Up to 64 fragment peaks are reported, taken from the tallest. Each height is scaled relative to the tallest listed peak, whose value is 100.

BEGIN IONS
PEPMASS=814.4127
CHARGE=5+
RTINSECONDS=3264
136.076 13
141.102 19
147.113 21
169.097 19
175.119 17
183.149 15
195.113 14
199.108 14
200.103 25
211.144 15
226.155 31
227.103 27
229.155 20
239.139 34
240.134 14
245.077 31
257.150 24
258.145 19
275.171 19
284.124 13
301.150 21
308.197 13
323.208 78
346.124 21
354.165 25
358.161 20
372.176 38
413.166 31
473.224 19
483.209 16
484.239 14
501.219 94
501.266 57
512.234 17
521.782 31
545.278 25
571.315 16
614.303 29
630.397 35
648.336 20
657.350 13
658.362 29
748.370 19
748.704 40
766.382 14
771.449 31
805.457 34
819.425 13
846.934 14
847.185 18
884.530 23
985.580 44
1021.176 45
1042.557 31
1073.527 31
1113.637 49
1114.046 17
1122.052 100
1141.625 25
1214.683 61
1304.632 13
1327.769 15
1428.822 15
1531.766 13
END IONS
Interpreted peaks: y1 (147.11), y2 (275.17), y4 (501.27), y5 (648.34), y18(2+) (1073.53), y19(2+) (1122.05), y19(3+) (748.37), y27(3+) (1021.18), b2 (257.15), b3 (372.18), b4 (501.22), b5 (614.30), y2-NH3 (258.15), y4-NH3 (484.24), b2-H2O (239.14), b3-H2O (354.17), b4-H2O (483.21), a2 (229.16), a4 (473.22), PEG internal (284.12), PPL internal (308.20), PPK internal (323.21), TDE internal (346.12), DEL internal (358.16), PEGE internal (413.17), PEGEV internal (512.23), PPKPPL internal (630.40), y19(3+) isotope (748.70)
Hits:
  [+42.0106]-LTDELAPPKPPLPEGEVPPPRPPPPEEKDEEFPEQK	90%
Modifications: acetylation on the N-terminus
Intensity explained: 53%
Backbone bonds with an ion: 11 of 35
Observed mass: 4067.027 Da
Order not shown by the fragments: L1-T2, A6-K9, P10-V17, P19-E31, P33-E34

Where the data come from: Species: Homo sapiens. Recorded for this sample: clinical group: histologically normal; time: fetal; material: heart; extract: SDS-PAGE gel protein fractionation; method: gel fractionation, LTQ Orbitrap Velos; fraction: 08. Proteolysis: trypsin. MS2 fragmentation method: HCD.